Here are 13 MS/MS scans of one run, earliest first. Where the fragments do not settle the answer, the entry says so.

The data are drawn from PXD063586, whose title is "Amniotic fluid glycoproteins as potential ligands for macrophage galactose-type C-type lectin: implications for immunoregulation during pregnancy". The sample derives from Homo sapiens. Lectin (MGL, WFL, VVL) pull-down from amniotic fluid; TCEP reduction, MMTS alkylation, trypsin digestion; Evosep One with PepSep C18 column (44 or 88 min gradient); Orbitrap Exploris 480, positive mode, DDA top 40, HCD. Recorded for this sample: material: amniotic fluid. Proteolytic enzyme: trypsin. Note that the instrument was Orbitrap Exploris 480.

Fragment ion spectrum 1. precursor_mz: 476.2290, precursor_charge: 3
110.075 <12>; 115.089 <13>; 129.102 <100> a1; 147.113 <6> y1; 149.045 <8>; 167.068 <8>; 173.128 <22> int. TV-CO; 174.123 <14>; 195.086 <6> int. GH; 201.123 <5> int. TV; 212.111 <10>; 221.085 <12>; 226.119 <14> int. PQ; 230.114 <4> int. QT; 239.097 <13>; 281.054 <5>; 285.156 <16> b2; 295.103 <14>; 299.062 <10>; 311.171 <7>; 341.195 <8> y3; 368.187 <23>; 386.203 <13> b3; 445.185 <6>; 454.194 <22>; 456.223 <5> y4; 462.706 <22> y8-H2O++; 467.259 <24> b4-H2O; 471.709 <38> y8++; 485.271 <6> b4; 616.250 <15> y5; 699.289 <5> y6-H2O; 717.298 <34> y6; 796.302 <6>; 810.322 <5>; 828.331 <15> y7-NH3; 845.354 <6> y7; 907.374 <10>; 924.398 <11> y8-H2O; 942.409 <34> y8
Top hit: (+57.02)-VQTVPQTC(+57.02)DGHK [0.75]

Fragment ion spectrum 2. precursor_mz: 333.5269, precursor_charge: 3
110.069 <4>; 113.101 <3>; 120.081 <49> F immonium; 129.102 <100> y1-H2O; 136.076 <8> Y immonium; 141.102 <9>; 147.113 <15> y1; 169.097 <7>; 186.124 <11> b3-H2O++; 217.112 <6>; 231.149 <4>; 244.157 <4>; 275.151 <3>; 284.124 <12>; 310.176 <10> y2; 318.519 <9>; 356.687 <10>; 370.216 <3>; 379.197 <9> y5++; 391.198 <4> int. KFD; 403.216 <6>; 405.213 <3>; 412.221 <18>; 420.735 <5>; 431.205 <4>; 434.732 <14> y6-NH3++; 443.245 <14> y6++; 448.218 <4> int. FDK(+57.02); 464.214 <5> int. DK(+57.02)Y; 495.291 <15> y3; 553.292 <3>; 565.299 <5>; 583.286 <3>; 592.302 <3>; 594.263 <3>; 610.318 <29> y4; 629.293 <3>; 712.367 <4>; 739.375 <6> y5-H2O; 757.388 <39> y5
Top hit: IKFDK(+57.02)YK [0.75]

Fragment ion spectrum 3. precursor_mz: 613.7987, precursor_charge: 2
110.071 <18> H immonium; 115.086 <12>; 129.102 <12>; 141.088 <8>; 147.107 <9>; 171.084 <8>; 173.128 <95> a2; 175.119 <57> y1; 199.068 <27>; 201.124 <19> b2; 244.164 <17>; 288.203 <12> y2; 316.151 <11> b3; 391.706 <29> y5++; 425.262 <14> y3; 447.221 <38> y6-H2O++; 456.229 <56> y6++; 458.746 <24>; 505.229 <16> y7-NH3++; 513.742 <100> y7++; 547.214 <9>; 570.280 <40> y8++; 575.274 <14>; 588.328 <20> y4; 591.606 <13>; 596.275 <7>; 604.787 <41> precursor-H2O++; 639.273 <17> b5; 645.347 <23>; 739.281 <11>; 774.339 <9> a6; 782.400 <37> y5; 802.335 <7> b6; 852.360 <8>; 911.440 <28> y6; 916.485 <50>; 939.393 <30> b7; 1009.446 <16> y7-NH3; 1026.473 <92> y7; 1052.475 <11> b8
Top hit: SLDEH(+57.02)YHIR [0.75]

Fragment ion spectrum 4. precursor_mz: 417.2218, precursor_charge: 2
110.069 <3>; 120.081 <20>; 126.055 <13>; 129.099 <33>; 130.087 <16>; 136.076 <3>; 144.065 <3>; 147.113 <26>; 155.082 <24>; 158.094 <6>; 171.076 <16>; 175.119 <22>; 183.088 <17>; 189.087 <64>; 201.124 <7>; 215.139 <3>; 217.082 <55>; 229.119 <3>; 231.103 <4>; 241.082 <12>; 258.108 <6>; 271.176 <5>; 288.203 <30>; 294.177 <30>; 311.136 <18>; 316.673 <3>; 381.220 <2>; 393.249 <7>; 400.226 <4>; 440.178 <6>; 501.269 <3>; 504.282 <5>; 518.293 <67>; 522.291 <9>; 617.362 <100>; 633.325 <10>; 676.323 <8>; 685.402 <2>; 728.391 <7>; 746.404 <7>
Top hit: no peptide assigned

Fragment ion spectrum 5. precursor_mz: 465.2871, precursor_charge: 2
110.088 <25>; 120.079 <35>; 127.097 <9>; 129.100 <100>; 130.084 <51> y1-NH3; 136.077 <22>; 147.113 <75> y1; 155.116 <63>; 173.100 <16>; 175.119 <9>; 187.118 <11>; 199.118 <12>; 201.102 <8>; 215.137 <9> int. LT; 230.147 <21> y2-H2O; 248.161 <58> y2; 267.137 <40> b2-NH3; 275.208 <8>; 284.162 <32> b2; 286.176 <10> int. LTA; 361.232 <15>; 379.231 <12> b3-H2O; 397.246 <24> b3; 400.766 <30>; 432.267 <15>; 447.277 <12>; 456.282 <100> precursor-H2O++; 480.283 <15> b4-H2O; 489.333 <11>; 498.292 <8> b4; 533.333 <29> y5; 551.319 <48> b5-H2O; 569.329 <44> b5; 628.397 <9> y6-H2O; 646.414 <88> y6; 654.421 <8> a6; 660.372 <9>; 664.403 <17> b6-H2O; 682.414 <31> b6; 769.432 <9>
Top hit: (+26.02)-EKLTALTK [0.90]
Mods: an acetaldehyde adduct on the N-terminus
Calculated monoisotopic mass: 928.5593 Da

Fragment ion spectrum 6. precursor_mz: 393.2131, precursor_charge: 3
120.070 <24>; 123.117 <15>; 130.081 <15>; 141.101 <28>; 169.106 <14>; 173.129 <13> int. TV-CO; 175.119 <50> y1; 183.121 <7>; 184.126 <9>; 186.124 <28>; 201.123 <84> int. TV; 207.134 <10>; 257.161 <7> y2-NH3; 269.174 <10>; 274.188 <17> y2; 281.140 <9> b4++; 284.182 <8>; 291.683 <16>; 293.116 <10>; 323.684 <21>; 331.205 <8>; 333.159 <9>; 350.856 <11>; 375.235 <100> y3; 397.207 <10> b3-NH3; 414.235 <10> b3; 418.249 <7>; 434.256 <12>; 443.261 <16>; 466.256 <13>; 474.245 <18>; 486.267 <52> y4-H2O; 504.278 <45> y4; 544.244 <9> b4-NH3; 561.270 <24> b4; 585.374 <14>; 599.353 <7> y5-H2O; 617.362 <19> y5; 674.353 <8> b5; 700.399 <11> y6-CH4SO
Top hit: (+57.02)-DLKM(+15.99)LETVR [0.45]; or DLK(+57.02)M(+15.99)LETVR [0.25]

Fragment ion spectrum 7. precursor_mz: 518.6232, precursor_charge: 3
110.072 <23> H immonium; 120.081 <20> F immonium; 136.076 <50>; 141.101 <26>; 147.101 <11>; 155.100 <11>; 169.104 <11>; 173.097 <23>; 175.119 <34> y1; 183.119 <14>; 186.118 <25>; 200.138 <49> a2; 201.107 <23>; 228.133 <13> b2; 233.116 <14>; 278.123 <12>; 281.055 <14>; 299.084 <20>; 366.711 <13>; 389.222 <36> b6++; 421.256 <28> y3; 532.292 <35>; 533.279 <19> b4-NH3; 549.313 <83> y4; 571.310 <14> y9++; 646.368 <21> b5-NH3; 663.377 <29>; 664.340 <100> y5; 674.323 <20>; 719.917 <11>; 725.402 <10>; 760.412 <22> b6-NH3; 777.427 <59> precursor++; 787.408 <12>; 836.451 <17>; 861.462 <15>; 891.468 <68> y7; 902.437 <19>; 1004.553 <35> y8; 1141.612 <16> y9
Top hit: NLK(+57.02)HINIDQFVR [0.85]
Mods: carbamidomethylation on K3
Chemical formula: C69H112N22O19
Calculated monoisotopic mass: 1552.8474 Da

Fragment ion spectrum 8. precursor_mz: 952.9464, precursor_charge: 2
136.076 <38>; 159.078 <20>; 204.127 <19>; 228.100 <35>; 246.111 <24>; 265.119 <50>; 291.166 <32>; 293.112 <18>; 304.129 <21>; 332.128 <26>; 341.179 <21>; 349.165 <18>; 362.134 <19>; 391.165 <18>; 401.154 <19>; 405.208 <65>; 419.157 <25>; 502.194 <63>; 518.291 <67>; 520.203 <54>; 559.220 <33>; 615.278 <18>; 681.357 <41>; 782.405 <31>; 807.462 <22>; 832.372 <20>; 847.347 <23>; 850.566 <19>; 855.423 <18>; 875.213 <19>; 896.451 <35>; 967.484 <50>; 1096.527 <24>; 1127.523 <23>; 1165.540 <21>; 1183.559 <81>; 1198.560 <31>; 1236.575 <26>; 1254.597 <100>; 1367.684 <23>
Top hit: no peptide assigned

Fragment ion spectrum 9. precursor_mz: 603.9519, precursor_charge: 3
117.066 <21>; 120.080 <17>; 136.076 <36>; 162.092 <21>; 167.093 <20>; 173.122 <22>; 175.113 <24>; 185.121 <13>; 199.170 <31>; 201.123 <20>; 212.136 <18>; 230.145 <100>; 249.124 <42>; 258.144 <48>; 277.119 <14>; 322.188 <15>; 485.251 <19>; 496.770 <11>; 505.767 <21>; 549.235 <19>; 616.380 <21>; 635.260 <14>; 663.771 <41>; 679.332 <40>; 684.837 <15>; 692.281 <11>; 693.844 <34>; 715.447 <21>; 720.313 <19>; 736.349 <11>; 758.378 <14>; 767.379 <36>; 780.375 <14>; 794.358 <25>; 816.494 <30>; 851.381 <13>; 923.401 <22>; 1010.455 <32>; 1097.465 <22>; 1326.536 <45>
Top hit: unknown

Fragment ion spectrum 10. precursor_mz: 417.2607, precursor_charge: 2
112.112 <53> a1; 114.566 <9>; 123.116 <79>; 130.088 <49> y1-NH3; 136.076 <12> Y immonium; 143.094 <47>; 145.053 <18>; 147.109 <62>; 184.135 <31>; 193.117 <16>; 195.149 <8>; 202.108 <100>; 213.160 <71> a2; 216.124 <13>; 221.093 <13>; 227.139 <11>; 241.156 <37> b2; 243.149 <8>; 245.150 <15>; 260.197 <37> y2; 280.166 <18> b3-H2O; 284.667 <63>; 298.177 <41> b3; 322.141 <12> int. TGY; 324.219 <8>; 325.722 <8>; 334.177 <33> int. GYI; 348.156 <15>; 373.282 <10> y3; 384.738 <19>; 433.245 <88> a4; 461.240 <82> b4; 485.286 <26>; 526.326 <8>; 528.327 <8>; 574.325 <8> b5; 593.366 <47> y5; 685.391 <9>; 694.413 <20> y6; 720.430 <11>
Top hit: (+26.02)-ITGYIIK [0.90]
Mods: an acetaldehyde adduct on the N-terminus
Calculated monoisotopic mass: 832.5058 Da

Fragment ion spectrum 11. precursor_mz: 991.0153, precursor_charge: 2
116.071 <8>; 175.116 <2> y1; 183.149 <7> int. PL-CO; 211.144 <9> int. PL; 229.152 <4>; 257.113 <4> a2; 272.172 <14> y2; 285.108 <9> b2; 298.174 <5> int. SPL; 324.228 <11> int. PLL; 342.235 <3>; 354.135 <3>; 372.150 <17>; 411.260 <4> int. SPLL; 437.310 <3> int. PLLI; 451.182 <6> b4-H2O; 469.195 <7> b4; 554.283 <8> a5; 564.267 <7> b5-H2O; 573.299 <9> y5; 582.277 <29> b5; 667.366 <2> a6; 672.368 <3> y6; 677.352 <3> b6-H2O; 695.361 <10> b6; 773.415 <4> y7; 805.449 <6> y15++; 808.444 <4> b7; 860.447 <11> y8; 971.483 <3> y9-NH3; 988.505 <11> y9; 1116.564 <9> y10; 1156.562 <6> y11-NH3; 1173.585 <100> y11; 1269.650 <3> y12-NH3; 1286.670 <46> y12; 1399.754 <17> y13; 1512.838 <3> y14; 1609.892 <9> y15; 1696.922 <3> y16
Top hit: (+26.02)-EESPLLIGQQSTVSDVPR [0.80]

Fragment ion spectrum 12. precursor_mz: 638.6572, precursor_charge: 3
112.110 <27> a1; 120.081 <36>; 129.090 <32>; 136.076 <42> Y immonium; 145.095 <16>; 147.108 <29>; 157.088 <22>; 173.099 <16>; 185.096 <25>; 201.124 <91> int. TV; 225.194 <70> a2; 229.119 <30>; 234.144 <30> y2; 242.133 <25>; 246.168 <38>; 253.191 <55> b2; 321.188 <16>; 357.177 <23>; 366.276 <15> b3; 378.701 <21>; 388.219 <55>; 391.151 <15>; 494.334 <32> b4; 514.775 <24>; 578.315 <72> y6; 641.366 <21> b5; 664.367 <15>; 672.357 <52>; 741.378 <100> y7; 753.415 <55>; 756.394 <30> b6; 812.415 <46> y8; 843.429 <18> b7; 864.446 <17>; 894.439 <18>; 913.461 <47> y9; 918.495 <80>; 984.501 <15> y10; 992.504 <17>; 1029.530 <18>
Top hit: (+26.02)-LLLQM(+15.99)DSSATAYGSTVSK [0.85]
Mods: an acetaldehyde adduct on the N-terminus and oxidation on M5
Calculated monoisotopic mass: 1912.9452 Da

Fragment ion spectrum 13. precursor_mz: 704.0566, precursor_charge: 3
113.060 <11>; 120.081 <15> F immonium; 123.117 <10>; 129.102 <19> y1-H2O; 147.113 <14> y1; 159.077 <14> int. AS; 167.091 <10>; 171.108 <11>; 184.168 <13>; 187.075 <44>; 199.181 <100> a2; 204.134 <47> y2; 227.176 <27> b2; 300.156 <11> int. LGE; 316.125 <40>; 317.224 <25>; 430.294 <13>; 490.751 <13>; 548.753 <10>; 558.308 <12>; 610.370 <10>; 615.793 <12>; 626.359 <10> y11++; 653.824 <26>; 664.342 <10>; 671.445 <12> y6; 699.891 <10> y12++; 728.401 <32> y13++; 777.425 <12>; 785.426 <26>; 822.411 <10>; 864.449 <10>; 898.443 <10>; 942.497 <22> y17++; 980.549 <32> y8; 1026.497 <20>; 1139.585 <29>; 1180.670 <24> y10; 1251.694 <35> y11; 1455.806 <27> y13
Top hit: ILGEELGFASLH(+57.02)DLQLLGK [0.60]; or ILGEELGFASLHD(+57.02)LQLLGK [0.10]